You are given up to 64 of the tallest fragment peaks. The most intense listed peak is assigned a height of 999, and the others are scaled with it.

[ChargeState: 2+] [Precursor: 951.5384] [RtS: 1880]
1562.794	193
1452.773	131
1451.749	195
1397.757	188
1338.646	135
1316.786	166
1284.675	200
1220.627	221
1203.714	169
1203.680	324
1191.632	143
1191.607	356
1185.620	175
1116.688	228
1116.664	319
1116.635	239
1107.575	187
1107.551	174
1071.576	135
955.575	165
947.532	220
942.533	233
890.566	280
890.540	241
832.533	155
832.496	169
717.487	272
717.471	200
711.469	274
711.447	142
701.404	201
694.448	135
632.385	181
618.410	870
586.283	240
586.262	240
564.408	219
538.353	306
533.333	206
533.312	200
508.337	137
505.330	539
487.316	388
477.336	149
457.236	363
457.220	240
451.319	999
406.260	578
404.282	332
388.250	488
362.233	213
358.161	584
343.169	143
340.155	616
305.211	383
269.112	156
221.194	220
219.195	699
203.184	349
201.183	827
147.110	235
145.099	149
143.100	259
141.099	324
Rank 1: (itraq8)-TVLVDN(deam)EDFLK(itraq8)
How sure: 99%
PTMs: an iTRAQ 8-plex tag on the N-terminus, deamidation on N6 and an iTRAQ 8-plex tag on K11
Elemental formula: C72[13C]14H140N18[15N]2O27
Calculated mass: 1901.0607 Da
Precursor mass error: +0.8 ppm
Peaks accounted for:
ion	m/z
y1	451.319
y2	564.408
y3	711.469
y8	1284.675
y9	1397.757
b1	406.260
b2	505.330
b3	618.410
b4	717.487
b5	832.496
b6	947.532
b8	1191.607
b10	1451.749
y3-NH3	694.448
b2-H2O	487.316
a2	477.336
precursor-H2O(2+)	942.533
whole tag	305.211

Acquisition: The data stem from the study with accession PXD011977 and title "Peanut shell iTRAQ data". Sample organism: Arachis hypogaea. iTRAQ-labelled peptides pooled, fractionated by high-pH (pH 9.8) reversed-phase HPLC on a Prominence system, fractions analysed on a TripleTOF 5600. The sample: run type: fraction series; material: shell; extract: high-pH reversed-phase peptide fraction; itraq channels: mixed treatment conditions. Protease: trypsin. Run on TripleTOF 5600.